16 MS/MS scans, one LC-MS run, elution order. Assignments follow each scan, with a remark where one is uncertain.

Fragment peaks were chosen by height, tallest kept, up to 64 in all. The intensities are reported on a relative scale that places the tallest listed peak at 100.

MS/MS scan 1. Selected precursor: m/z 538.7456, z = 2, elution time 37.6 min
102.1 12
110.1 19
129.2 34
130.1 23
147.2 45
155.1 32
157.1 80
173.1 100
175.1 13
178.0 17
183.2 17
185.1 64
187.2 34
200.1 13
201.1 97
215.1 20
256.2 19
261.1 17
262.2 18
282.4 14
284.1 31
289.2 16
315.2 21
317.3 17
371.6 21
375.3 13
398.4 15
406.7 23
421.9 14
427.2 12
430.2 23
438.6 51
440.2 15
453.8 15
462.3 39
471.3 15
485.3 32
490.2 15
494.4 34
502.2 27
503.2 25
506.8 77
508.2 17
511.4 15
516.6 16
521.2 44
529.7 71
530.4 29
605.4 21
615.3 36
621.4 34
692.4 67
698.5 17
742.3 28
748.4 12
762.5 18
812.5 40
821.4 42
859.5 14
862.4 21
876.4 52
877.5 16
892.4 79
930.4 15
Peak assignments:
- y1 +K, 147.2
- y2 +H, 284.1
- y3 +W(+31.99), 502.2
- y4 +L, 615.3
- y5 +M(+15.99), 762.5
- y6 +N, 876.4
- y6++, 438.6
- b2 +AE, 201.1
- b3 +N, 315.2
- b4 +M(+15.99), 462.3
- b7 +LW(+31.99)H, 930.4
- y1-H2O, 129.2
- a2, 173.1
- precursor-H2O++, 529.7
- immonium H, 110.1
- y6 13C, 877.5
Peptide: AENM(+15.99)LW(+31.99)HK
Match confidence: 0.90
Runners-up: none
Backbone bonds with an ion: 6 of 7; Neutral mass: 1075.477 Da; Stretches of unproven order: A1-E2

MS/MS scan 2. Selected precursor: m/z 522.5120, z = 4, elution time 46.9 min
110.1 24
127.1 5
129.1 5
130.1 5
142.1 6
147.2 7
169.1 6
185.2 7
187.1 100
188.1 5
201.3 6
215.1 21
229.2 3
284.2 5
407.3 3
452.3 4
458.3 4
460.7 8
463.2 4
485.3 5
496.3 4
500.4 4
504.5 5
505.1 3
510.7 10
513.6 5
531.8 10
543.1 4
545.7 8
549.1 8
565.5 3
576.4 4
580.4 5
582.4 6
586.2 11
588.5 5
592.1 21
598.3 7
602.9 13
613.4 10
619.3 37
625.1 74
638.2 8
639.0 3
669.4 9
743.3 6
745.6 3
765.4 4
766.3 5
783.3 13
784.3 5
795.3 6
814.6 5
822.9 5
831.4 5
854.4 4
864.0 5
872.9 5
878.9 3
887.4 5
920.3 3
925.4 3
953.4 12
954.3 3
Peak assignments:
- y1 +K, 147.2
- y2 +H, 284.2
- y4 +SN, 485.3
- y5 +L, 598.3
- y6 +A, 669.4
- y7 +N, 783.3
- y8++ +H, 460.7
- y13+++, 510.7
- y14++ +D, 822.9
- y15++ +E, 887.4
- y15+++, 592.1
- y16+++ +V, 625.1
- b2 +DV, 215.1
- y1-H2O, 129.1
- y5-H2O, 580.4
- a2, 187.1
- immonium H, 110.1
- y7 13C, 784.3
Peptide: DVVEDN(+0.98)RQPLHNALSNHK
Match confidence: 0.65
Runners-up: DVVEDNRQ(+0.98)PLHNALSNHK (prob. 0.30)
Organism: Salmonella phage; Neutral mass: 2086.019 Da

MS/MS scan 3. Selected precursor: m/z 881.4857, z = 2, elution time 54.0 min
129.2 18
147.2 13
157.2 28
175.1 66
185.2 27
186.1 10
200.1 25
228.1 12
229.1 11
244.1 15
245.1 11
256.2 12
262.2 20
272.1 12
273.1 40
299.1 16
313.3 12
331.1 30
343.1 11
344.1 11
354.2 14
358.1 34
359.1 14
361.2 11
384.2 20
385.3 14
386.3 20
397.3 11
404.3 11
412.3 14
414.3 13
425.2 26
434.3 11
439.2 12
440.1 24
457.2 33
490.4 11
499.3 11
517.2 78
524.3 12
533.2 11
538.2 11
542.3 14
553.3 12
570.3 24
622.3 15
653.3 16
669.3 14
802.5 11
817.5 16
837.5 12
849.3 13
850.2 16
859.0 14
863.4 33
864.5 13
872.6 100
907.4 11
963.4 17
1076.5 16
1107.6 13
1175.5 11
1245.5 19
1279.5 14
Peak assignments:
- y1 +R, 175.1
- y2 +R, 331.1
- y4 +GE, 517.2
- y6 +K(+57.02)D, 817.5
- y10++, 653.3
- y13++ +NIA, 802.5
- b3 +SAN, 273.1
- b4 +I, 386.3
- b5 +A, 457.2
- b6 +L, 570.3
- b7 +V, 669.3
- b11, 1245.5
- y4-H2O, 499.3
- y7-NH3, 963.4
- y8-NH3, 1076.5
- y9-NH3, 1175.5
- b3-NH3, 256.2
- b5-H2O, 439.2
- b5-NH3, 440.1
- b6-NH3, 553.3
- a4, 358.1
- a6, 542.3
- precursor-H2O++, 872.6
Peptide: SANIALVLYK(+57.02)DGERR
Match confidence: 0.70
Runners-up: anything else (prob. 0.30)
Neutral mass: 1760.957 Da

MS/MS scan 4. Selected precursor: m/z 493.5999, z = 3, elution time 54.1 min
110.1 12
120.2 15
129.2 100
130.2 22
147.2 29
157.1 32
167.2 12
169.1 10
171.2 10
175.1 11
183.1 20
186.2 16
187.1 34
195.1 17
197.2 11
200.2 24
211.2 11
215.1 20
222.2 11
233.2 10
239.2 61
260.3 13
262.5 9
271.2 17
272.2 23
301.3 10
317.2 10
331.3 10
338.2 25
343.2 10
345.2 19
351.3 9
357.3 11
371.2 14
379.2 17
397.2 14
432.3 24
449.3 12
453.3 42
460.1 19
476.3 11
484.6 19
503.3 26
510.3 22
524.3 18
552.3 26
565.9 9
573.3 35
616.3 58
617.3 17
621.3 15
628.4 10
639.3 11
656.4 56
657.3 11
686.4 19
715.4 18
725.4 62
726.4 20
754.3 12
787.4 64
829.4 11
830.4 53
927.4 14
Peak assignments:
- y1 +K, 147.2
- y2 +L, 260.3
- y3 +A, 331.3
- y4 +T, 432.3
- y6 +T(-18.01)L, 628.4
- y7 +P, 725.4
- b2 +TH, 239.2
- b2++, 120.2
- b3 +V, 338.2
- b4 +D, 453.3
- b5 +V, 552.3
- b6 +S, 639.3
- b7 +D, 754.3
- y1-H2O, 129.2
- b11-H2O++, 565.9
- a2, 211.2
- b10++ or a5, 524.3
- b6-H2O or y12++, 621.3
- immonium H, 110.1
- y7 13C, 726.4
Peptide: THVDVSDPT(-18.01)LTALK
Match confidence: 0.70
Runners-up: THVDVSDPTLT(-18.01)ALK (prob. 0.10); anything else (prob. 0.20)
Neutral mass: 1477.778 Da

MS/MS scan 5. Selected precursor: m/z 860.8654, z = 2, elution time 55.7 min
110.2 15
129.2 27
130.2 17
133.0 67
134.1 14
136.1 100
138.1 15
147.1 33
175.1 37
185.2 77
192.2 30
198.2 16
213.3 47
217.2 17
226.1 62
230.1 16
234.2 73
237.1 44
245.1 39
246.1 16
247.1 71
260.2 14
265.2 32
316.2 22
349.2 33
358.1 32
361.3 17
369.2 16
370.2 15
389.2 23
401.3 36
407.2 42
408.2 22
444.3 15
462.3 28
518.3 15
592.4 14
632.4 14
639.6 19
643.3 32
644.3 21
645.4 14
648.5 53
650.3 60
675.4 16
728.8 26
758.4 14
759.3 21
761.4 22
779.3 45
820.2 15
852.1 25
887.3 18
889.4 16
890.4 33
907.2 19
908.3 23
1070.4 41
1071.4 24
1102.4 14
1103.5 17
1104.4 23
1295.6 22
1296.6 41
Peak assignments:
- y1 +K, 147.1
- y2 +S, 234.2
- y3 +D, 349.2
- y4 +L, 462.3
- y6 +GM, 650.3
- y7 +E, 779.3
- y9 +YQ, 1070.4
- y11 +PQ(+0.98), 1296.6
- y12++ +C(+57.02), 728.8
- b2 +YT, 265.2
- y1-H2O, 129.2
- y2-NH3, 217.2
- y7-H2O, 761.4
- y8-H2O, 889.4
- b2-H2O, 247.1
- b3-H2O, 407.2
- a2, 237.1
- precursor-H2O++, 852.1
Peptide: YTC(+57.02)PQ(+0.98)YQEGMLDSK
Match confidence: 0.95
Runners-up: none
Backbone bonds with an ion: 9 of 13; Neutral mass: 1719.716 Da; Stretches of unproven order: Y1-T2, P4-Q5, Y6-Q7, G9-M10

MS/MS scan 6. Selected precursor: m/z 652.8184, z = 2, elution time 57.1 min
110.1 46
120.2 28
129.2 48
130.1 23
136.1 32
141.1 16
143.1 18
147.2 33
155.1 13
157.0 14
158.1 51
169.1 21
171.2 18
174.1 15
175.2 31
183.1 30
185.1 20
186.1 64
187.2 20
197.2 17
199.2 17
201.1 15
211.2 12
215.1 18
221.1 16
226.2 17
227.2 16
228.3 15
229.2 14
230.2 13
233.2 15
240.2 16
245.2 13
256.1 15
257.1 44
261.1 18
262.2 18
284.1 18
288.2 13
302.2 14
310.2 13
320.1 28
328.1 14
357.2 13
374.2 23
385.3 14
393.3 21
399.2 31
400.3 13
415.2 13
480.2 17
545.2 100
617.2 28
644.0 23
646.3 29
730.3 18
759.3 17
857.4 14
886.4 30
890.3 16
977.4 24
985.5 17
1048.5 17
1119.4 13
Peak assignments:
- y1 +K, 147.2
- y2 +D, 262.2
- y4 +PW, 545.2
- y5 +T, 646.3
- y6 +I, 759.3
- y7 +M, 890.3
- y8 +S, 977.4
- y9 +A, 1048.5
- y10 +A, 1119.4
- b2 +NA, 186.1
- b3 +A, 257.1
- b4 +A, 328.1
- b5 +S, 415.2
- b9, 857.4
- b3-NH3, 240.2
- b4-H2O, 310.2
- a2, 158.1
- precursor-H2O++, 644.0
Peptide: NAAASMITPWDK
Match confidence: 0.99
Runners-up: none
Backbone bonds with an ion: 10 of 11; Organism: Salmonella phage; Neutral mass: 1303.622 Da; Stretches of unproven order: N1-A2

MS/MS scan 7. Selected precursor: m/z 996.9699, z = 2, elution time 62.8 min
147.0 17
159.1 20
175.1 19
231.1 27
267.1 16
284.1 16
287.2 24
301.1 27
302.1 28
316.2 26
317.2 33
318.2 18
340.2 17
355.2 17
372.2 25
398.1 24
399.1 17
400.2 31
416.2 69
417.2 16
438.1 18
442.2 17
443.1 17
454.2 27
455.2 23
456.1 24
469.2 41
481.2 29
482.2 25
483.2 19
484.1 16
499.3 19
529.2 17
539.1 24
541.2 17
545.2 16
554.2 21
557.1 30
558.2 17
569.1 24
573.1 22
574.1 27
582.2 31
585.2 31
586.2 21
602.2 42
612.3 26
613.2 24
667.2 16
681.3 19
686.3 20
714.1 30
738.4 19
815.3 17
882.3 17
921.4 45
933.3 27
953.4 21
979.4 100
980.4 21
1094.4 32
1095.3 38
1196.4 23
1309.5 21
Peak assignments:
- y1 +K, 147.0
- y4 +YNG, 481.2
- y5 +M, 612.3
- y8 +GNV, 882.3
- y9++ +D, 499.3
- y10 +P, 1094.4
- b3 +GEN(+0.98), 302.1
- y3-NH3, 301.1
- b3-H2O, 284.1
- b5-NH3, 456.1
- b6-NH3, 569.1
- b7-H2O, 667.2
- a2, 159.1
Peptide: GEN(+0.98)GNLVITPDGNVMYNGK
Match confidence: 0.50
Runners-up: GENGNLVITPDGN(+0.98)VMYNGK (prob. 0.20); GENGNLVITPDGNVMYN(+0.98)GK (prob. 0.05); anything else (prob. 0.25)
Neutral mass: 1991.925 Da

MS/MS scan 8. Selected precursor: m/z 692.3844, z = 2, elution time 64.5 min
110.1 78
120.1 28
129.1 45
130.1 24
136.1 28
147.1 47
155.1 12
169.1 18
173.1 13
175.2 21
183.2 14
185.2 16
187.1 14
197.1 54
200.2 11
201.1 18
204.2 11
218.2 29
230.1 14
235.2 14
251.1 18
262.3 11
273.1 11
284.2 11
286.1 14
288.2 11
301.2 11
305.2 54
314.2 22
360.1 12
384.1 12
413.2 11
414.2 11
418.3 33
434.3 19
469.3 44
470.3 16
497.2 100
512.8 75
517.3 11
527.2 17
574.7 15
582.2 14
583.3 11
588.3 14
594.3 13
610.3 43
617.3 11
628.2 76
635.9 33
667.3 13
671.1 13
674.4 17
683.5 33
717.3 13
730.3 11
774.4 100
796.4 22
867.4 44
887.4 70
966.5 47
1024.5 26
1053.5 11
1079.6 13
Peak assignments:
- y1 +K, 147.1
- y2 +A, 218.2
- y3 +S, 305.2
- y4 +L, 418.3
- y5 +V, 517.3
- y6 +A, 588.3
- y7 +E, 717.3
- y8 +G, 774.4
- y9 +L, 887.4
- y10 +H, 1024.5
- y10++, 512.8
- y11++ +Y, 594.3
- b2 +(+26.02)-IG, 197.1
- b3 +Y, 360.1
- b4 +H, 497.2
- b5 +L, 610.3
- b6 +G, 667.3
- b7 +E, 796.4
- b8 +A, 867.4
- b9 +V, 966.5
- b10 +L, 1079.6
- y1-H2O, 129.1
- y2-H2O, 200.2
- y2-NH3, 201.1
- a2, 169.1
- a4, 469.3
- precursor-H2O++, 683.5
- immonium H, 110.1
- immonium Y, 136.1
Peptide: (+26.02)-IGYHLGEAVLSAK
Match confidence: 0.85
Runners-up: anything else (prob. 0.15)
Backbone bonds with an ion: 11 of 12; Neutral mass: 1382.754 Da; Stretches of unproven order: I1-G2

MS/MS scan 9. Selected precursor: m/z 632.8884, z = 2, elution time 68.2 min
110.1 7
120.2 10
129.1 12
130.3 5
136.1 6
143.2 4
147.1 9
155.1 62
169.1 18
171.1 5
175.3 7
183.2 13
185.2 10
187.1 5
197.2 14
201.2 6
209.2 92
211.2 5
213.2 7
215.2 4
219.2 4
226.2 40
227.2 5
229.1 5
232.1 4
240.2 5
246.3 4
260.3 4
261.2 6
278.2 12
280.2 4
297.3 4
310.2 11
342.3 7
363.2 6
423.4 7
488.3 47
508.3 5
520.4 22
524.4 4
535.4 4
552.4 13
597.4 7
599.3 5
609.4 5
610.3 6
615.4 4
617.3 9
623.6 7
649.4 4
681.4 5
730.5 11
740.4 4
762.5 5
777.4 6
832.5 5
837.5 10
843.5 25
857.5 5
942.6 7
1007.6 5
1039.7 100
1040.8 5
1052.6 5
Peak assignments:
- y1 +K, 147.1
- y2 +M, 278.2
- y4 +PI, 488.3
- y5 +E, 617.3
- y6 +L, 730.5
- y7 +L, 843.5
- y8 +V, 942.6
- y9 +P, 1039.7
- y9++, 520.4
- b2 +(+26.02)-AK, 226.2
- b5 +PVL, 535.4
- b7 +LE, 777.4
- y1-H2O, 129.1
- y2-H2O, 260.3
- y2-NH3, 261.2
- y5-H2O, 599.3
- b2-NH3, 209.2
- b8-NH3, 857.5
- y9 13C, 1040.8
Peptide: (+26.02)-AKPVLLEPIMK
Match confidence: 0.30
Runners-up: anything else (prob. 0.70)
Neutral mass: 1263.762 Da

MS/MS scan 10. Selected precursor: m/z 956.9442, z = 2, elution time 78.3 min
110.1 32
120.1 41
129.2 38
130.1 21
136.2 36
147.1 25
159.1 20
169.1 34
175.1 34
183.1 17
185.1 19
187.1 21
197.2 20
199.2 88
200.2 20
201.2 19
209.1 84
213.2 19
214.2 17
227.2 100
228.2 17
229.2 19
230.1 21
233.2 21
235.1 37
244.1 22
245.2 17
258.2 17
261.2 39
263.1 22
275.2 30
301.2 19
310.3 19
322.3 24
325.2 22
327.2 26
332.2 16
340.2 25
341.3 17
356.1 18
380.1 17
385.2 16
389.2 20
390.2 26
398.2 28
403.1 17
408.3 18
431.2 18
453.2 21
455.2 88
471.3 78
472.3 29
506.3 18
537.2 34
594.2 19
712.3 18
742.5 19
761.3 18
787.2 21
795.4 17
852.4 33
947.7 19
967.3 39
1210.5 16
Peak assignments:
- y1 +K, 147.1
- y3 +GG, 261.2
- y4 +E, 390.2
- y5 +F, 537.2
- y7 +EE, 795.4
- y8 +G, 852.4
- y9 +D, 967.3
- y12 +GSV, 1210.5
- b2 +(+26.02)-VT, 227.2
- b3 +I, 340.2
- b4 +D, 455.2
- y1-H2O, 129.2
- y2-NH3, 187.1
- y3-NH3, 244.1
- b2-H2O, 209.1
- b3-H2O, 322.3
- a2, 199.2
- immonium F, 120.1
Peptide: (+26.02)-VTIDFTGSVDGEEFEGGK
Match confidence: 0.90
Runners-up: none
Backbone bonds with an ion: 11 of 17; Neutral mass: 1911.874 Da; Stretches of unproven order: V1-T2, F5-T6, G7-V9

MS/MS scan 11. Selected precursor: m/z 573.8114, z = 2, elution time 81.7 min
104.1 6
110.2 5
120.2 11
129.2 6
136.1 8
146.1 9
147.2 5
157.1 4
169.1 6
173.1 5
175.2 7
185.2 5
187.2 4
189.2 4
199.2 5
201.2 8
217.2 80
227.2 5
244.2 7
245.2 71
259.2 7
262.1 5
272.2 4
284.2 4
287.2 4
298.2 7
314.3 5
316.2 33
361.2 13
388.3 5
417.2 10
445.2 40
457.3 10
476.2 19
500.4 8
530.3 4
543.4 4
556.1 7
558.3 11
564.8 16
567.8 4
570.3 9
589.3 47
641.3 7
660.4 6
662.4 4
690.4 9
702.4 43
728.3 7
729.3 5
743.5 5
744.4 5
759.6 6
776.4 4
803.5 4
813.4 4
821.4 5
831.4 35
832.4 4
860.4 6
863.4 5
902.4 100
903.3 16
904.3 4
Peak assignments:
- y1 +R, 175.2
- y2 +S, 262.1
- y3 +V, 361.2
- y4 +D, 476.2
- y5 +I, 589.3
- y6 +I, 702.4
- y7 +E, 831.4
- y8 +A, 902.4
- b2 +(+26.02)-FA, 245.2
- b3 +A, 316.2
- b4 +E, 445.2
- b5 +I, 558.3
- y1-H2O, 157.1
- y2-H2O, 244.2
- y7-H2O, 813.4
- b2-H2O, 227.2
- b3-H2O, 298.2
- a1, 146.1
- a2, 217.2
- a4, 417.2
- a5, 530.3
- precursor-H2O++, 564.8
- immonium F, 120.2
- y7 13C, 832.4
- y8 13C, 903.3
Peptide: (+26.02)-FAAEIIDVSR
Match confidence: 0.80
Runners-up: anything else (prob. 0.20)
Neutral mass: 1145.608 Da

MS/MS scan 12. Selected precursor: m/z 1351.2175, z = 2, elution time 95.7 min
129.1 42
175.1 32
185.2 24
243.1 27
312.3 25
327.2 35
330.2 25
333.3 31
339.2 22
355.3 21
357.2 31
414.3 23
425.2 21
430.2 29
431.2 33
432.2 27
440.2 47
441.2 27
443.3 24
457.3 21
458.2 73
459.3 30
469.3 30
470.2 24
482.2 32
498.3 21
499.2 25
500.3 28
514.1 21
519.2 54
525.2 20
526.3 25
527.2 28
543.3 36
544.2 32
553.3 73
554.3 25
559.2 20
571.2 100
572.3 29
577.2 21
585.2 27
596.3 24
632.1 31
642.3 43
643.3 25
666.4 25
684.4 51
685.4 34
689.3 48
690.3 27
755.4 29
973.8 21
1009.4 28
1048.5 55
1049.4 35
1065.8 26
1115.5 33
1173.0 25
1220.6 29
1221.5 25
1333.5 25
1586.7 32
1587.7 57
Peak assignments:
- y1 +R, 175.1
- y3 +GT, 333.3
- y4 +V, 432.2
- y5 +S, 519.2
- y7 +GI, 689.3
- y10 +VME, 1048.5
- y12 +GD, 1220.6
- y13 +I, 1333.5
- y16 +PGV, 1586.7
- y20++, 973.8
- y21++ +A, 1009.4
- y22++ +I, 1065.8
- b2 +AG, 129.1
- b4 +ID, 357.2
- b5 +T, 458.2
- b6 +I, 571.2
- b7 +I, 684.4
- b8 +A, 755.4
- b4-H2O, 339.2
- b5-H2O, 440.2
- b6-H2O, 553.3
- b7-H2O, 666.4
- a5, 430.2
- a6, 543.3
- b5 13C, 459.3
- b6-H2O 13C, 554.3
- b6 13C, 572.3
- y7 13C, 690.3
- y10 13C, 1049.4
- y12 13C, 1221.5
Peptide: AGIDTIIASGSKPGVIGDVMEGISVGTR isolated at M+1
Match confidence: 0.99
Runners-up: none
Backbone bonds with an ion: 15 of 27; Neutral mass: 2700.420 Da (M+1 peak); Stretches of unproven order: A1-G2, I3-D4, S9-K12, P13-V15, G17-D18, V19-E21, G22-I23, G26-T27

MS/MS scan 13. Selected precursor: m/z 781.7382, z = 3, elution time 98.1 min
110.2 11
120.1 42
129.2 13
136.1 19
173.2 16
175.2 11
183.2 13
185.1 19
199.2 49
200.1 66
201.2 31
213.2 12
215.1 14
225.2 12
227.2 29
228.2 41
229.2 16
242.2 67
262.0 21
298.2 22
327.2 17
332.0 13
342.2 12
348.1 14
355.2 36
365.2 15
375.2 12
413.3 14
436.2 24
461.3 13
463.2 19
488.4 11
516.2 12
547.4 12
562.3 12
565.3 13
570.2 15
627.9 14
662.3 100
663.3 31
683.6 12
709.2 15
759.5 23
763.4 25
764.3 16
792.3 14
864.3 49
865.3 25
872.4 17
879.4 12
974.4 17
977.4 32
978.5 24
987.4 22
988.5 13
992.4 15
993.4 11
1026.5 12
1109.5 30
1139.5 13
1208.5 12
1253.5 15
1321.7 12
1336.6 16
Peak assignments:
- y2 +W(+31.99)K, 365.2
- y2++, 183.2
- y3 +A, 436.2
- y4 +E, 565.3
- y5 +P, 662.3
- y6 +T, 763.4
- y7 +T, 864.3
- y8 +L, 977.4
- b2 +NL, 228.2
- b3 +V, 327.2
- b7, 792.3
- b8 +S, 879.4
- b9 +I, 992.4
- b10 +F, 1139.5
- b10++, 570.2
- y1-H2O, 129.2
- y2-NH3, 348.1
- b9-H2O, 974.4
- a2, 200.1
- immonium H, 110.2
- immonium F, 120.1
- y5 13C, 663.3
- y7 13C, 865.3
- y8 13C, 978.5
- b9 13C, 993.4
Peptide: NLVDNHVSIFNILTTPEAW(+31.99)K
Match confidence: 0.90
Runners-up: none
Backbone bonds with an ion: 13 of 19; Organism: Salmonella phage; Neutral mass: 2342.193 Da; Stretches of unproven order: N1-L2, D4-V7, N11-I12, W19-K20

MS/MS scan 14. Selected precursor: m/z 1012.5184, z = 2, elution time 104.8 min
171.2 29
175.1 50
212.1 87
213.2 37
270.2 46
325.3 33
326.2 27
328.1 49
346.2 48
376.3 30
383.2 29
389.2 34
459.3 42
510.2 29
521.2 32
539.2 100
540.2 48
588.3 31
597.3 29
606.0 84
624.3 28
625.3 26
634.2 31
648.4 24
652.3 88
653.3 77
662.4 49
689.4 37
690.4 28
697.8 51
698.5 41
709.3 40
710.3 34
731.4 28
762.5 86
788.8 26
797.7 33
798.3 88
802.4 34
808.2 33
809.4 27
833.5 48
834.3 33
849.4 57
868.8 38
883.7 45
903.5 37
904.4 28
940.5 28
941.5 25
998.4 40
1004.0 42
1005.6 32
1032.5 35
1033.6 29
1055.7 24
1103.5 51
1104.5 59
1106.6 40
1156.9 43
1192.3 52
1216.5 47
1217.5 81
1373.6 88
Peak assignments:
- y1 +R, 175.1
- y3 +GN, 346.2
- y4 +L, 459.3
- y5 +E, 588.3
- y6 +T, 689.4
- y7 +L, 802.4
- y8 +T, 903.5
- y9 +E, 1032.5
- y10 +A, 1103.5
- y11 +I, 1216.5
- b3 +(+26.02)-EGD, 328.1
- b5 +PN, 539.2
- b6 +I, 652.3
- b7 +G, 709.3
- a6, 624.3
- b5 13C, 540.2
- y9 13C, 1033.6
Peptide: (+26.02)-EGDPNIGVIAETLTELGNR
Match confidence: 0.90
Runners-up: none
Backbone bonds with an ion: 14 of 18; Neutral mass: 2023.022 Da; Stretches of unproven order: E1-D3, P4-N5, G17-N18

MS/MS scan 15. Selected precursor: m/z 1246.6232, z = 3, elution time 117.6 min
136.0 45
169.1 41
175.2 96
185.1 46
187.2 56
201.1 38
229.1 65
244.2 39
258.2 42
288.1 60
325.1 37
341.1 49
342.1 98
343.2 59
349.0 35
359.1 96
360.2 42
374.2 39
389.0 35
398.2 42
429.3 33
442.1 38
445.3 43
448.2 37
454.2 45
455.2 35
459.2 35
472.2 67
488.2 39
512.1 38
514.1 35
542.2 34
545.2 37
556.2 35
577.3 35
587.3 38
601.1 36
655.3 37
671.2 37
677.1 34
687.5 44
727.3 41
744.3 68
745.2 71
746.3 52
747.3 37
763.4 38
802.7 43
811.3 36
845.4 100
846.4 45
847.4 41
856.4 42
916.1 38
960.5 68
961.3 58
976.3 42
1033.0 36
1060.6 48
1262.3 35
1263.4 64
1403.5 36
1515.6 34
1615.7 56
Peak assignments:
- y1 +R, 175.2
- y2 +I, 288.1
- y5 +ADL, 587.3
- b4, 359.1
- b5 +L, 472.2
- b4-H2O, 341.1
Peptide: ASSLLEDILETRDTTSGIETLNFMEPQSAADLIR isolated at M+1
Match confidence: 0.80
Runners-up: ASSLLEDILETRDTTSGIETLN(+0.98)FMEPQSAADLIR (prob. 0.05); anything else (prob. 0.15)
Neutral mass: 3736.848 Da (M+1 peak)

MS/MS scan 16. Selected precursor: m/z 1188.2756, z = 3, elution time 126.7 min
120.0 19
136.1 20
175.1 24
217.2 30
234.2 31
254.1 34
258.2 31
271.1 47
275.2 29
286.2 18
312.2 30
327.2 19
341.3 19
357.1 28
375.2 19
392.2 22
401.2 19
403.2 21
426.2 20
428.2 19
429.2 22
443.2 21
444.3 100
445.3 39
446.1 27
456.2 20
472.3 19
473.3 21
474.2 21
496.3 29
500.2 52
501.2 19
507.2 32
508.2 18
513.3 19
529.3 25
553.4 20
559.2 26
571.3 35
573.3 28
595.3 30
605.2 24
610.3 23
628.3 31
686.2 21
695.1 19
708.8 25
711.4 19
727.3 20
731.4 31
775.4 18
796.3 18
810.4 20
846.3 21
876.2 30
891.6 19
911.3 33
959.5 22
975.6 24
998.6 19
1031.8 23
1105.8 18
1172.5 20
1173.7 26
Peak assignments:
- y2 +SK, 234.2
- y4 +PL, 444.3
- y5 +D, 559.2
- y7 +AT, 731.4
- y8 +D, 846.3
- y9 +L, 959.5
- y11 +LT, 1173.7
- b2 +NR, 271.1
- b9++, 513.3
- b10 +M(+15.99), 1172.5
- b16++, 911.3
- b18++ +QL, 1031.8
- y2-NH3, 217.2
- b2-NH3, 254.1
- immonium F, 120.0
- immonium Y, 136.1
- y4 13C, 445.3
Peptide: NRPPQGLVYM(+15.99)PFFDAAQLVNNLTLDATDPLSK isolated at M+1
Match confidence: 0.85
Runners-up: anything else (prob. 0.15)
Backbone bonds with an ion: 12 of 31; Neutral mass: 3561.805 Da (M+1 peak); Stretches of unproven order: N1-R2, P3-Y9, P11-A16, Q17-L18, V19-N21, L22-T23, A26-T27, P29-L30, S31-K32

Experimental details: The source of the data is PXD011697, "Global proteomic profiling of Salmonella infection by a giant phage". The sample was sourced from Salmonella phage SPN3US. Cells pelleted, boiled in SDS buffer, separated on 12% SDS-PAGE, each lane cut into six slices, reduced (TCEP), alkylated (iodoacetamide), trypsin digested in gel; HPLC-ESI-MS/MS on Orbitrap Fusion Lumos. Sample details: material: cells; medium: M9CA medium with glucose. Digestion: trypsin. Instrument | Orbitrap Fusion Lumos. MS2 resolution: low (0.5 m/z tolerance).